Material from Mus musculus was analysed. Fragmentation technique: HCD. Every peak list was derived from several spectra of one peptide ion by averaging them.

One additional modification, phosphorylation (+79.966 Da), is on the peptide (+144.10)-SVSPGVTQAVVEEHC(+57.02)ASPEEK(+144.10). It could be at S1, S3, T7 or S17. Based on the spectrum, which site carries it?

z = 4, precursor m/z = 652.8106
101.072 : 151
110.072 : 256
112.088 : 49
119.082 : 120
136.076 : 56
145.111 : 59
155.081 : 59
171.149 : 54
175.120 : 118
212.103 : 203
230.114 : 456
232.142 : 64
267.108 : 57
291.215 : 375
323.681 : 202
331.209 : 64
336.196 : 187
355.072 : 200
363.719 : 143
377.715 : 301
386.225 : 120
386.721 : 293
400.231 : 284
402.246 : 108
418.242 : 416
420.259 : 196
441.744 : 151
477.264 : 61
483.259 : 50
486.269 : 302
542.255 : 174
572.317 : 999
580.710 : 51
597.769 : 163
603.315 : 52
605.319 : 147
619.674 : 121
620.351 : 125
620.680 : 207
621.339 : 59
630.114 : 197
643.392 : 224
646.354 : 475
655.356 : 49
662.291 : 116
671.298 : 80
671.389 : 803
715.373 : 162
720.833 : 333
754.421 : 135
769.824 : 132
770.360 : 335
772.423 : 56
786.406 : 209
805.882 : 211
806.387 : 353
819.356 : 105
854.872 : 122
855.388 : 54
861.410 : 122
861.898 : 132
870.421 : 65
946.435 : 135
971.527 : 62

The modification is on S17: (+144.10)-SVSPGVTQAVVEEHC(+57.02)AS(+79.97)PEEK(+144.10). y11^2 at 769.824, y12^2 at 819.356 and y13^2 at 854.872 will fit S17 but will not fit T7. There is a fit between b3 at 418.242, b5 at 572.317 and b6 at 671.389 and S17, and none between b3 at 418.242, b5 at 572.317 and b6 at 671.389 and S3. S17 accounts for b3 at 418.242, b5 at 572.317 and b6 at 671.389, which S1 cannot do.

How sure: almost certain, 99%
Peak identities:
y1 +K(+144.10): 291.215
y2 +E: 420.259
y4 +PE: 646.354
y4^2: 323.681
y11^2: 769.824
y12^2 +V: 819.356
y13^2 +A: 854.872
b1 +(+144.10)-S: 232.142
b2 +V: 331.209
b3 +S: 418.242
b5 +PG: 572.317
b6 +V: 671.389
b7 +T: 772.423
b9 +QA: 971.527
y2-18: 402.246
y5-98: 715.373
y6-98: 786.406
y7-98: 946.435
y8-98^2: 542.255
y10-98^2: 671.298
y11-98^2: 720.833
y12-98^2: 770.360
y13-98^2: 805.882
b3-18: 400.231
b7-18: 754.421
a6: 643.392
internal PG: 155.081
internal TQ-18: 212.103
internal TQ: 230.114
internal EH: 267.108
internal PGVTQ: 483.259
imm Q: 101.072
imm H: 110.072
tag ion: 145.111
y13-98^2 13C: 806.387
y13^2 13C: 855.388